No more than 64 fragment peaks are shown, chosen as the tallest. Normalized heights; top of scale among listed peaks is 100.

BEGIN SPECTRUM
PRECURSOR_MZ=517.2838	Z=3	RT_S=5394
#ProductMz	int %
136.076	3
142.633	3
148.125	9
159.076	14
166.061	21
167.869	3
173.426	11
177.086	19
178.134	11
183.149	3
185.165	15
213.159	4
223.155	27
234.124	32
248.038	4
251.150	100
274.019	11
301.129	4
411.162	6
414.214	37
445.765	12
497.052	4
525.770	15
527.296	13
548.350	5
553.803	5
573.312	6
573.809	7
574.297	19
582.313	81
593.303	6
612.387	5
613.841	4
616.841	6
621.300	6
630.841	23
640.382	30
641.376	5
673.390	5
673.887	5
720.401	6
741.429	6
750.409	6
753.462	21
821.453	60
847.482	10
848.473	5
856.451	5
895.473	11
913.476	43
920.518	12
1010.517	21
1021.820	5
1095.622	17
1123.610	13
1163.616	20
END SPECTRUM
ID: LHYLLLHTDGPLAS [firm, 99%]
Modifications: none | Mass error: -0.3 ppm | Explained intensity: 50% | Cleavages seen: 10 of 13 | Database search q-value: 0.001 | Protein: Sestrin-2 (SESN2, P58004) | Residues: 96-109 | Peptide ends: one end was not made by the enzyme | Residues whose order the peaks leave open: L1-H2, T8-D9, A13-S14
Annotation: 177.086 y2, 251.150 b2, 414.214 b3, 527.296 b4, 640.382 b5, 753.462 b6, 445.765 b7++, 553.803 b9++, 1163.616 b10, 582.313 b10++, 630.841 b11++, 159.076 y2-H2O, 573.312 b10-H2O++, 223.155 a2, 612.387 a5, 301.129 HY internal, 411.162 HTDG internal, 136.076 immonium Y, 573.809 b10-H2O++ iso1

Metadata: Source organism: Homo sapiens. Conditions of this sample: strain: HepG2; material: cell lysate; extract: anti-Flag pull-down; time: 24 h after adenovirus. The peptides come from proteins digested with trypsin. Instrument and fragmentation method: Orbitrap Fusion, HCD.